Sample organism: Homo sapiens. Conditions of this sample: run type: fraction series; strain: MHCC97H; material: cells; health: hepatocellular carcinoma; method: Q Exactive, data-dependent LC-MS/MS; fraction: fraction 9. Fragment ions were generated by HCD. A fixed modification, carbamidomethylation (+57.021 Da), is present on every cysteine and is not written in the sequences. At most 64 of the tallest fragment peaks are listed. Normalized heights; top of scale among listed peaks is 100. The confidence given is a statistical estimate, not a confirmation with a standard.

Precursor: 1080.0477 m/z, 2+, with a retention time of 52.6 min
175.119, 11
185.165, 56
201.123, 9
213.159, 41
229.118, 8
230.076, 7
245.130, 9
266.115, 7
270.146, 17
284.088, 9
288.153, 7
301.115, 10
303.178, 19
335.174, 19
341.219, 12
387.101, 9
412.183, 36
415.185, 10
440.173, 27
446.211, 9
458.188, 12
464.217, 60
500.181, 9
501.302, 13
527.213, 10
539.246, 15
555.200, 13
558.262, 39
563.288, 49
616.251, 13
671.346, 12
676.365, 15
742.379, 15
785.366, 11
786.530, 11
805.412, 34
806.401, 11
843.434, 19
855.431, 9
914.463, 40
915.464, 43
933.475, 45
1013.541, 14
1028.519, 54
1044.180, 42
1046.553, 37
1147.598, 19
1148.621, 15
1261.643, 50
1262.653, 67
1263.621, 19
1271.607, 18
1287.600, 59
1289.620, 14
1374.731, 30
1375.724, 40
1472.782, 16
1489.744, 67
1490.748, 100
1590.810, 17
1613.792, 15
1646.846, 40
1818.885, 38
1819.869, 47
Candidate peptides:
- VIQ[Deamidated]GDGVDINTLQEIVEGMK (90%)
- VIQGDGVDIN[Deamidated]TLQEIVEGMK (5%)
Positional isomers that this scan does not fully resolve.
Modifications: deamidation on Q3
Elemental formula: C92H155N23O34S
Share of listed intensity explained: 49%
Protein match: Nicotinamide phosphoribosyltransferase (NAMPT, P43490)
Residues: 350-369
Organism: Homo sapiens
Residues whose order the peaks leave open: V1-I2, Q3-V7, G18-K20
Marked peaks (best match): a2 185.165; b2 213.159; int GDG 230.076; y3 335.174; y4-H2O 446.211; y4 464.217; y5 563.288; y6 676.365; b8 785.366; y7 805.412; y8-H2O 915.464; y8 933.475; y9 1046.553; y10 1147.598; y11 1261.643; y11 isotope 1262.653; y12 1374.731; y12 isotope 1375.724; y13 1489.744; y13 isotope 1490.748